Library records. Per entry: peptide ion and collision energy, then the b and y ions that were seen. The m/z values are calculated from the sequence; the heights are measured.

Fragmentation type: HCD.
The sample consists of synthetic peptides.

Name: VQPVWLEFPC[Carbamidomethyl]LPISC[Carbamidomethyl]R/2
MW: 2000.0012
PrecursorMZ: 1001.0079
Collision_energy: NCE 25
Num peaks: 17
228.134 20 b2
422.182 4 y3
424.255 9 b4
610.335 11 b5
632.318 18 y5
723.419 10 b6
789.384 10 y12(2+)
852.461 9 b7
887.444 100 y14(2+)
999.530 16 b8
1002.486 76 y8
1149.554 36 y9
1278.597 31 y10
1369.697 5 b11
1391.681 16 y11
1577.760 4 y12
1773.881 5 y14

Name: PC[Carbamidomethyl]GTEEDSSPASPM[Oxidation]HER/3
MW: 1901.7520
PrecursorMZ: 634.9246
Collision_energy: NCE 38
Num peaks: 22
175.119 39 y1
221.114 5 y3(2+)
258.091 64 b2
294.632 4 y4(2+)
304.162 22 y2
315.112 24 b3
343.158 63 y5(2+)
386.674 37 y6(2+)
416.160 34 b4
441.220 38 y3
470.719 64 y8(2+)
545.202 72 b5
588.256 21 y4
674.245 57 b6
685.309 100 y5
772.341 67 y6
789.272 70 b7
843.378 50 y7
940.431 84 y8
963.336 13 b9
1027.463 7 y9
1114.495 6 y10

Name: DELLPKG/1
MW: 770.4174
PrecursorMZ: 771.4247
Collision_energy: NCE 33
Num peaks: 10
204.134 13 y2
245.077 52 b2
301.187 100 y3
358.161 39 b3
414.271 7 y4
471.245 2 b4
527.355 2 y5
568.298 1 b5
656.398 1 y6
696.393 1 b6

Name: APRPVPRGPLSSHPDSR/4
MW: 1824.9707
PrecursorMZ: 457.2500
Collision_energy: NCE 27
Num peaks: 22
169.097 1 b2
175.119 3 y1
237.619 87 y4(2+)
262.151 47 y2
306.148 4 y5(2+)
325.198 1 b3
377.178 12 y3
387.740 5 b7(2+)
393.180 1 y7(2+)
416.251 2 b8(2+)
451.590 32 b13(3+)
474.231 95 y4
498.249 1 y9(2+)
521.319 6 b5
522.283 36 b15(3+)
526.760 5 y10(2+)
551.294 1 b16(3+)
564.835 8 b11(2+)
608.352 100 b12(2+)
611.290 1 y5
653.337 1 y12(2+)
676.881 71 b13(2+)

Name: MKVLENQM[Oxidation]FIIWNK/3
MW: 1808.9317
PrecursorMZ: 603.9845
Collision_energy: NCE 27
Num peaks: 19
147.113 25 y1
260.143 22 b2
261.156 40 y2
359.211 13 b3
422.223 15 b7(2+)
447.235 61 y3
472.295 13 b4
484.257 10 y7(2+)
495.741 17 b8(2+)
560.319 100 y4
569.275 13 b9(2+)
601.338 15 b5
673.403 48 y5
820.472 71 y6
839.953 14 y13(2+)
843.439 21 b7
967.507 24 y7
990.475 15 b8
1137.543 15 b9

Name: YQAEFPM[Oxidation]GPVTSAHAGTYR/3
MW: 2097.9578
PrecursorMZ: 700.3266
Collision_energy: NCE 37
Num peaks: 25
175.119 23 y1
292.129 100 b2
338.182 5 y2
352.677 10 y6(2+)
363.166 33 b3
482.236 14 y9(2+)
492.209 10 b4
496.251 35 y4
531.770 4 y10(2+)
567.289 40 y5
580.296 22 y11(2+)
608.807 30 y12(2+)
639.277 4 b5
682.325 16 y13(2+)
704.347 40 y6
730.851 37 y14(2+)
775.385 27 y7
804.385 8 y15(2+)
862.417 53 y8
963.464 65 y9
1062.533 16 y10
1159.585 42 y11
1216.607 79 y12
1363.642 4 y13
1460.695 5 y14

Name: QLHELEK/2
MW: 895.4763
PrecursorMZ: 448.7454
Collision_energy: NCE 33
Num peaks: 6
147.113 100 y1
276.155 45 y2
389.239 35 y3
508.251 95 b4
621.336 38 b5
750.378 16 b6

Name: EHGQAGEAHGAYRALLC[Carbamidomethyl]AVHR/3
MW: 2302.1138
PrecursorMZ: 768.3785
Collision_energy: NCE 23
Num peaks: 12
175.119 12 y1
267.109 48 b2
324.130 7 b3
452.189 12 b4
523.226 9 b5
693.875 10 y12(2+)
797.923 13 y14(2+)
862.444 5 y15(2+)
890.955 40 y16(2+)
926.473 34 y17(2+)
990.503 17 y18(2+)
1019.013 100 y19(2+)

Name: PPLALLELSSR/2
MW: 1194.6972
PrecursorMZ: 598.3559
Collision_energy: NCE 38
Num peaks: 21
175.119 12 y1
195.113 11 b2
262.151 3 y2
308.197 14 b3
349.183 8 y3
352.701 1 y6(2+)
379.234 22 b4
409.243 1 y7(2+)
462.267 27 y4
492.318 9 b5
549.830 15 y10(2+)
591.310 35 y5
605.402 3 b6
704.394 60 y6
734.445 5 b7
817.478 51 y7
847.529 1 b8
888.515 100 y8
934.561 1 b9
1001.599 56 y9
1098.652 68 y10

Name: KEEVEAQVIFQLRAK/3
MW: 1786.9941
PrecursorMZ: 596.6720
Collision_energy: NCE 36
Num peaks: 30
147.113 3 y1
218.150 2 y2
258.145 4 b2
308.153 3 b5(2+)
308.200 1 y5(2+)
343.671 6 b6(2+)
374.251 7 y3
381.735 7 y6(2+)
387.187 3 b3
407.701 3 b7(2+)
438.277 5 y7(2+)
457.235 2 b8(2+)
486.256 9 b4
487.335 16 y4
487.811 1 y8(2+)
615.298 19 b5
615.394 31 y5
651.880 1 y11(2+)
686.336 21 b6
701.414 1 y12(2+)
762.462 100 y6
814.394 39 b7
830.457 2 y14(2+)
875.546 50 y7
913.463 24 b8
974.615 18 y8
1026.547 3 b9
1102.673 3 y9
1173.710 3 y10
1302.753 2 y11

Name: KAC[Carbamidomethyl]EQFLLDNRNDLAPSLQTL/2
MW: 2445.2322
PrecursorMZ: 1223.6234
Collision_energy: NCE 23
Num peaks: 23
360.170 2 b3
361.208 4 y3
489.213 7 b4
617.271 3 b5
658.377 100 y6
729.414 19 y7
764.340 5 b6
842.498 12 y8
877.424 9 b7
894.939 7 b15(2+)
943.465 4 b16(2+)
957.525 2 y9
986.981 9 b17(2+)
990.508 11 b8
1043.523 20 b18(2+)
1044.042 13 y18(2+)
1105.535 30 b9
1107.552 49 b19(2+)
1158.076 39 b20(2+)
1159.576 5 y20(2+)
1219.578 3 b10
1341.712 18 y12
1456.739 3 y13

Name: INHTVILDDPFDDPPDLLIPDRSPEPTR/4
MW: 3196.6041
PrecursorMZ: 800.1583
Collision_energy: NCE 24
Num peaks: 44
175.119 2 y1
228.134 1 b2
365.193 2 b3
373.219 2 y3
466.241 2 b4
502.262 1 y4
511.269 9 b9(2+)
527.767 4 y9(2+)
535.958 2 y14(3+)
559.796 9 b10(2+)
565.309 9 b5
568.309 53 y15(3+)
584.309 3 y10(2+)
606.651 3 y16(3+)
633.330 3 b11(2+)
640.852 2 y11(2+)
678.393 17 b6
690.843 8 b12(2+)
697.394 4 y12(2+)
726.367 35 y19(3+)
748.357 6 b13(2+)
754.907 5 y13(2+)
764.710 3 y20(3+)
791.477 8 b7
796.883 3 b14(2+)
803.433 31 y14(2+)
840.747 2 y22(3+)
842.448 2 y7
851.960 100 y15(2+)
878.441 1 y23(3+)
899.457 1 b24(3+)
906.504 8 b8
909.473 23 y16(2+)
957.475 1 y8
966.987 31 y17(2+)
1021.531 35 b9
1040.521 12 y18(2+)
1072.549 1 b19(2+)
1089.047 9 y19(2+)
1118.584 1 b10
1204.074 2 y21(2+)
1265.652 1 b11
1380.679 2 b12
1495.706 6 b13